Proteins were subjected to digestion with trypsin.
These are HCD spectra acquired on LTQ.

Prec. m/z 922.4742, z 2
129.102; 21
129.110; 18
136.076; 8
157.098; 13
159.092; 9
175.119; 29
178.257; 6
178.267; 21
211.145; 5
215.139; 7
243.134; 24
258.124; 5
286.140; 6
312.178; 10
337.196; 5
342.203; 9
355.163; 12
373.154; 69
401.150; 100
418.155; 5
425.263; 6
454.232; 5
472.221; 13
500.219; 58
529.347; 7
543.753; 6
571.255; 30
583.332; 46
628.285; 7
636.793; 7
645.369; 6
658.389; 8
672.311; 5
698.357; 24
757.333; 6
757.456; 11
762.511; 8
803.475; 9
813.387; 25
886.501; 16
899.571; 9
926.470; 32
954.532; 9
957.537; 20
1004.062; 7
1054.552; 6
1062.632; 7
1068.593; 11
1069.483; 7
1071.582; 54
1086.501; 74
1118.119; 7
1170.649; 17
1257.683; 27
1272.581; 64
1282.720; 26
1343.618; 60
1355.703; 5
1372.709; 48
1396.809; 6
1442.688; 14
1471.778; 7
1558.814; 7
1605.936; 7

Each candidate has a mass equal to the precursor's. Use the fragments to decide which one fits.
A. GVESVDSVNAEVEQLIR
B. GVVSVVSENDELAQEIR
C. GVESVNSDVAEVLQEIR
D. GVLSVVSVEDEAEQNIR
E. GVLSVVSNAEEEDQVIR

The answer is A, GVESVDSVNAEVEQLIR. Matched b and y ions by option: 14 for A, 2 for B, 10 for C, 3 for D and 2 for E.

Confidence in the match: 99%
Assignments: 129.10 = a2, 157.10 = b2, 175.12 = y1, 286.14 = b3, 355.16 = b4-H2O, 454.23 = b5-H2O, 529.35 = y4, 658.39 = y5, 757.46 = y6, 886.50 = y7, 957.54 = y8, 1054.55 = y9-NH3, 1069.48 = b11-H2O, 1071.58 = y9, 1170.65 = y10, 1257.68 = y11, 1372.71 = y12, 1471.78 = y13, 1558.81 = y14